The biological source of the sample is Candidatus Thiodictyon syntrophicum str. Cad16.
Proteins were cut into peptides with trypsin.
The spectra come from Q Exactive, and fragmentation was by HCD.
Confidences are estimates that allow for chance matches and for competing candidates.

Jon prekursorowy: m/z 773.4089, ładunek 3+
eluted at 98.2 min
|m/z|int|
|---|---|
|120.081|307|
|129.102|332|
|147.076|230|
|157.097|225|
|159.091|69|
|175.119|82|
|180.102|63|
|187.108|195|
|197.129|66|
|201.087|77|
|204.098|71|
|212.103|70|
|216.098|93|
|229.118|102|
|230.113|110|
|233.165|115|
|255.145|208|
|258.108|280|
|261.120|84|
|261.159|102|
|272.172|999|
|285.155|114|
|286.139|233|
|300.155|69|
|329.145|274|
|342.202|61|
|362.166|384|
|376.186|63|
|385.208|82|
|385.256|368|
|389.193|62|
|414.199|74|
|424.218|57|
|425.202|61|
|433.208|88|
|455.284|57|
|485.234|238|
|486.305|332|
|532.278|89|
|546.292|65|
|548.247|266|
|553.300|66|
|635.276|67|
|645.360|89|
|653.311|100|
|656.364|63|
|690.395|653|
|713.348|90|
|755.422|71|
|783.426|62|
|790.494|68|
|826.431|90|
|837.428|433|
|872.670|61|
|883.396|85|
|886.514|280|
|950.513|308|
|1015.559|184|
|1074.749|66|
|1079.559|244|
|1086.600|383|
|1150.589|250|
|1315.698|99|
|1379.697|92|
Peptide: GVQEALDLLTQAELM(ox)GFTLPR
Posterior probability: 99%
From protein: Acyl-CoA dehydrogenase (THSYN_13025, A0A2K8U870)
Residues: 90-110
Organism: Candidatus Thiodictyon
Assigned peaks:
- 120.081: immonium F
- 129.102: a2+
- 157.097: b2+
- 175.119: y1+
- 201.087: internal EA
- 212.103: internal TQ-H2O
- 229.118: internal LD
- 230.113: internal TQ
- 255.145: y2-NH3+
- 258.108: internal QE
- 272.172: y2+
- 285.155: b3+
- 300.155: internal ALD
- 329.145: internal QEA
- 342.202: internal LDL
- 385.256: y3+
- 414.199: b4+
- 455.284: internal LDLL
- 485.234: b5+
- 486.305: y4+
- 690.395: y6+
- 713.348: b7+
- 826.431: b8+
- 837.428: y7+
- 886.514: y8-CH4SO+
- 950.513: y8+
- 1015.559: y9-CH4SO+
- 1079.559: y9+
- 1086.600: y10-CH4SO+
- 1150.589: y10+
- 1315.698: y12-CH4SO+
- 1379.697: y12+